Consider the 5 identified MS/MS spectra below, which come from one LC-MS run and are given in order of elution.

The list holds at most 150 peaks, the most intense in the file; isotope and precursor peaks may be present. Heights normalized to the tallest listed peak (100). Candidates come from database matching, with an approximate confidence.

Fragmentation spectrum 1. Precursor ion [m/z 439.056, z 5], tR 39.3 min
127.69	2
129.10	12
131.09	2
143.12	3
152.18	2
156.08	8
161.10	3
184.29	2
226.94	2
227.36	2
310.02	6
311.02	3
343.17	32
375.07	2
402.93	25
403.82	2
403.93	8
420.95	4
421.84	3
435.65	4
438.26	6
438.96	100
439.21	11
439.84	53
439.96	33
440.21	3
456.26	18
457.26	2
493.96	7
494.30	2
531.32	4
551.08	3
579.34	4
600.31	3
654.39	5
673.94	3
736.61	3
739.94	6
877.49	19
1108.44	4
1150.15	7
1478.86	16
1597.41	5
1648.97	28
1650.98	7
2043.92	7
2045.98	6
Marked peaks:
156.08,y1
654.39,y6
1478.86,y13
739.94,y13^2
531.32,y14^3
1648.97,y15
579.34,y16^3
343.17,b3
456.26,b4
600.31,b6
435.65,prec-NH3^5
457.26,b4 isotope
Candidate: RADLSGITKEQPLKVSKALH
Certainty: 90%
PTMs: none
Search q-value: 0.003
Order taken from the database: R1-D3, T8-K14, V15-L19

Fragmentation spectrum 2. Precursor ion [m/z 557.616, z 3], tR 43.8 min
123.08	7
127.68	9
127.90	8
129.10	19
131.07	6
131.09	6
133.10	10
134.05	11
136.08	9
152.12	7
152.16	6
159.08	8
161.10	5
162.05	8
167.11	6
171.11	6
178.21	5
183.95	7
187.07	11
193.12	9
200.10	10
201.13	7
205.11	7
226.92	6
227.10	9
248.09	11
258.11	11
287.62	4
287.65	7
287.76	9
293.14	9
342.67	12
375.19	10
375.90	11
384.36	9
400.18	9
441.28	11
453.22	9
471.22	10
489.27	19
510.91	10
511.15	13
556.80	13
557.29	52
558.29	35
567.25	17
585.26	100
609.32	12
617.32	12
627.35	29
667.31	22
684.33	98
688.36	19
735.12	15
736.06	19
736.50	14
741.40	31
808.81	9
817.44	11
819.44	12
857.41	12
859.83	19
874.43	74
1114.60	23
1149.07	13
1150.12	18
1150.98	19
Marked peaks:
134.05,y1
248.09,y2
489.27,y4
617.32,y5
688.36,y6
874.43,y8
400.18,b4
471.22,b5
585.26,b6
684.33,b7
857.41,y8-NH3
453.22,b5-H2O
567.25,b6-H2O
667.31,b7-NH3
159.08,internal-SA
171.11,internal-LG
187.07,internal-GE
200.10,internal-AQ
258.11,internal-GEA
441.28,internal-AQKL
Candidate: PSQSANVLGEAQKLND
Certainty: 99%
PTMs: none
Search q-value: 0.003
Order taken from the database: P1-S4, G9-E10, K13-L14

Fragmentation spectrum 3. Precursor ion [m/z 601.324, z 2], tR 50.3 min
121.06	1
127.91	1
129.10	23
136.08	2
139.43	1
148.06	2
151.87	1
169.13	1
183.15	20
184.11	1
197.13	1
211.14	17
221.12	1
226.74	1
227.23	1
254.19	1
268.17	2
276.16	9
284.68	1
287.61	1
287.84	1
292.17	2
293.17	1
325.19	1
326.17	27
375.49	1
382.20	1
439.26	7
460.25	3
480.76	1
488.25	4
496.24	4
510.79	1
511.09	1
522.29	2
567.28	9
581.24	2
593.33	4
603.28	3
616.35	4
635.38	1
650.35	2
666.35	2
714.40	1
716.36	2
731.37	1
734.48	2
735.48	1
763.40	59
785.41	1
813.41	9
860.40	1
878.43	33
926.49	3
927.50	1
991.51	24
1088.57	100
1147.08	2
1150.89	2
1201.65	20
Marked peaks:
148.06,y1
276.16,y2
496.24,y4
567.28,y5
666.35,y6
763.40,y7
382.20,y7^2
878.43,y8
991.51,y9
1088.57,y10
211.14,b2
439.26,b4
635.38,b6
926.49,b9
860.40,y8-H2O
183.15,a2
1201.65,prec
169.13,internal-PV-CO
197.13,internal-PV
268.17,internal-PVA
292.17,internal-YK
325.19,internal-PVAG
326.17,internal-PLD
488.25,internal-PVAGY
522.29,internal-PLDPV
593.33,internal-PLDPVA
616.35,internal-PVAGYK
136.08,immonium Y
293.17,internal-YK isotope
927.50,b9 isotope
Candidate: IPLDPVAGYKE
Certainty: 99%
PTMs: none
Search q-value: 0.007
Order taken from the database: G8-Y9

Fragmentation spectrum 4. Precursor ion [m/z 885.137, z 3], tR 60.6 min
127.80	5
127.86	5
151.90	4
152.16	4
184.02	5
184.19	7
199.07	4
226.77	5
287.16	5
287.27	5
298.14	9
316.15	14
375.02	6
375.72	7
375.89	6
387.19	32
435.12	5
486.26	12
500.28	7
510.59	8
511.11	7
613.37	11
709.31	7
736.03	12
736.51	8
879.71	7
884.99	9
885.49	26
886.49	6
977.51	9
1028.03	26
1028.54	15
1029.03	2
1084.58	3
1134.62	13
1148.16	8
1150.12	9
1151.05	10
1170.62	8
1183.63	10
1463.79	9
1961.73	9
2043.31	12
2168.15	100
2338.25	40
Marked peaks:
613.37,y5
977.51,y17^2
1028.03,y18^2
2168.15,y19
1084.58,y19^2
2338.25,y21
316.15,b3
387.19,b4
486.26,b5
199.07,b2-H2O
298.14,b3-H2O
Candidate: (ac)-SSVAVLTQESFAEHRSGLVPQQIK
Certainty: 90%
PTMs: acetylation on the N-terminus
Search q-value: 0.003
Order taken from the database: S1-V3, Q8-V19, P20-K24

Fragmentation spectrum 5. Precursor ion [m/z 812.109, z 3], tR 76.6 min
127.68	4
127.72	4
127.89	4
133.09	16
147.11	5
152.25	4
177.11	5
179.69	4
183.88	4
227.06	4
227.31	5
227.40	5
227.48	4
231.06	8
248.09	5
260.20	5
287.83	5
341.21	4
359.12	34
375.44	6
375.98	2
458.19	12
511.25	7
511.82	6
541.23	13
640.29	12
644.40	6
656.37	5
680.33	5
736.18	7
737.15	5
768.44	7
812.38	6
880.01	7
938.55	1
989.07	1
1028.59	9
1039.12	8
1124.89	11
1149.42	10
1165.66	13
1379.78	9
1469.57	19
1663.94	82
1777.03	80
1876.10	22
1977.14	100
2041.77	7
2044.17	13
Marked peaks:
147.11,y1
260.20,y2
644.40,y6
1028.59,y10
1165.66,y11
1379.78,y13
768.44,y15^2
1663.94,y17
1777.03,y18
1876.10,y19
938.55,y19^2
1977.14,y20
989.07,y20^2
231.06,b2
359.12,b3
458.19,b4
880.01,y18-H2O^2
541.23,b5-H2O
640.29,b6-H2O
Candidate: DDQVTVIGAGVTLHEALAAAELLK
Certainty: 99%
PTMs: none
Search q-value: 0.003
Order taken from the database: G8-A9, G10-V11, T12-L13, E15-A18, A19-L22

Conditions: Source organism: Homo sapiens. Protease treatment was omitted before the peptides were measured.